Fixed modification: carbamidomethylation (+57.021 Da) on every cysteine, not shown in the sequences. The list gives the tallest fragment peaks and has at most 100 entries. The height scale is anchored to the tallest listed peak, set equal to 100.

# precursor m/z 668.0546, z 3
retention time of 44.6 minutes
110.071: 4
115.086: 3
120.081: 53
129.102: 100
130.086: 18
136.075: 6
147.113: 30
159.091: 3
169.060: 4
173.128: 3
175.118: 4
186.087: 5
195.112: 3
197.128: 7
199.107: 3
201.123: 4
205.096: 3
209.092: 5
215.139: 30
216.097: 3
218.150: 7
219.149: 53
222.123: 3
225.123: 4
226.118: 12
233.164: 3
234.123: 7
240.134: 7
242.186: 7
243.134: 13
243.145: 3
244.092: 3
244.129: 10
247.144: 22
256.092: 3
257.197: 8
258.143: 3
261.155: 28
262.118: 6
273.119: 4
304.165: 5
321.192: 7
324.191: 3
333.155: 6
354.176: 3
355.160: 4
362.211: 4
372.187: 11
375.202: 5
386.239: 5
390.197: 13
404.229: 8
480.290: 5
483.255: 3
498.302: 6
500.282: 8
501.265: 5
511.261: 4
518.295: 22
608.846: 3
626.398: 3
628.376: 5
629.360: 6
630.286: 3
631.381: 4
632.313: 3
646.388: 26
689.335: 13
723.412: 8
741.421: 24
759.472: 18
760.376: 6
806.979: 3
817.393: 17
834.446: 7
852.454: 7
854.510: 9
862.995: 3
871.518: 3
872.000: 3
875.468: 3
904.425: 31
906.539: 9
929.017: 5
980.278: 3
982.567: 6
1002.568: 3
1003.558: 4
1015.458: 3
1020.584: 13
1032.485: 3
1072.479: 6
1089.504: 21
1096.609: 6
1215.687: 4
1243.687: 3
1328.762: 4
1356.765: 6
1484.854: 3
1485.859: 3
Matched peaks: y1 147.113, y2 261.155, y3 390.197, y4 518.295, y5 646.388, y6 759.472, y7 906.539, y8 1020.584, b2 243.134, b4 498.302, b5 626.398, b6 741.421, b7 854.510, b8 982.567, b9 1096.609, b10 1243.687, b11 1356.765, b12 1484.854, b13++ 806.979, y1-H2O 129.102, y1-NH3 130.086, y2-H2O 243.145, y2-NH3 244.129, y3-H2O 372.187, y4-H2O 500.282, y4-NH3 501.265, y5-H2O 628.376, y5-NH3 629.360, y8-H2O 1002.568, y8-NH3 1003.558, y14-NH3++ 872.000, b2-H2O 225.123, b3-H2O 324.191, b4-H2O 480.290, b6-H2O 723.412, b6-H2O++ 362.211, b14-NH3++ 862.995, a2 215.139, a10 1215.687, a11 1328.762, int. EN-CO 216.097, int. NF-CO 234.123, int. KE-H2O 240.134, int. LK 242.186, int. EN 244.092, int. KK 257.197, int. KE 258.143, int. NF 262.118, int. NFL 375.202, int. KKE 386.239, imm F 120.081, b12 isotope 1485.859
ID: ELVRKDLQNFLKKENK [confident]
Monoisotopic mass: 2001.1371 Da | Backbone bonds with an ion: 13 of 15 | Taxon: Homo sapiens | Neutral mass: 2001.142 Da | Residues the ladder does not order: E1-L2, V3-R4
Probably co-isolated: VFGQSGAGNNWAK (2+, m/z 668.33): y2 218.150, b2 247.144, b3 304.165, y3 404.229, y5 632.313, y6 689.335, y7 760.376, y8 817.393, y9 904.425, y10 1032.485, y11 1089.504

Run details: The sample was obtained from Homo sapiens. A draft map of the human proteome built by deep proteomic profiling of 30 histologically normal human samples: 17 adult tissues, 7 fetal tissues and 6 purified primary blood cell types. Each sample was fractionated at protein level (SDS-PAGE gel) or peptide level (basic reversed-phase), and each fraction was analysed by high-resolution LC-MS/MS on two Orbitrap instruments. Experimental condition: clinical group: histologically normal; time: adult; material: rectum; extract: basic reversed-phase peptide fractionation; method: basic reversed-phase fractionation, LTQ Orbitrap Elite; fraction: 16. The digesting enzyme was trypsin. Precursor fragmentation: HCD.